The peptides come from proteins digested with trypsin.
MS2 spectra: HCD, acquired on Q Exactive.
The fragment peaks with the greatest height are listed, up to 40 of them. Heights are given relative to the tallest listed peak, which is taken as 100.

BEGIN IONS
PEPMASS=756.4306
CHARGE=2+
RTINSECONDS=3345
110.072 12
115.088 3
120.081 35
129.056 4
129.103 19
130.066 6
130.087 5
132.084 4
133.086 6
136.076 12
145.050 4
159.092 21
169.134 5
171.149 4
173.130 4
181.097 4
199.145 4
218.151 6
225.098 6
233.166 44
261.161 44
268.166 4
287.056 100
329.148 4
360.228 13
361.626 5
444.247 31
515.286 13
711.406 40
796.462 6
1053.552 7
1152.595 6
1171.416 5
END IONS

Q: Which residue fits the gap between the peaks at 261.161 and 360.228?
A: The peaks are 99.067 apart, matching valine (V) with residue mass 99.068.

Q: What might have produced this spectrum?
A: FIVVDNIPVAPEAK
Estimated confidence: 99%

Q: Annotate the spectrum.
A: 120.081 -> immonium F, 129.103 -> y1-H2O+, 130.087 -> y1-NH3+, 171.149 -> int. VV-CO, 199.145 -> int. VV, 218.151 -> y2+, 233.166 -> a2+, 261.161 -> b2+, 268.166 -> int. PVA, 329.148 -> int. VDN, 360.228 -> b3+, 444.247 -> y4+, 515.286 -> y5+, 711.406 -> y7+, 1053.552 -> y10+

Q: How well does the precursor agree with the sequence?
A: With a calculated m/z of 756.4270, the error comes to +4.7 ppm.

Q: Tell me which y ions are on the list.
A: y2, y4, y5, y7 and y10.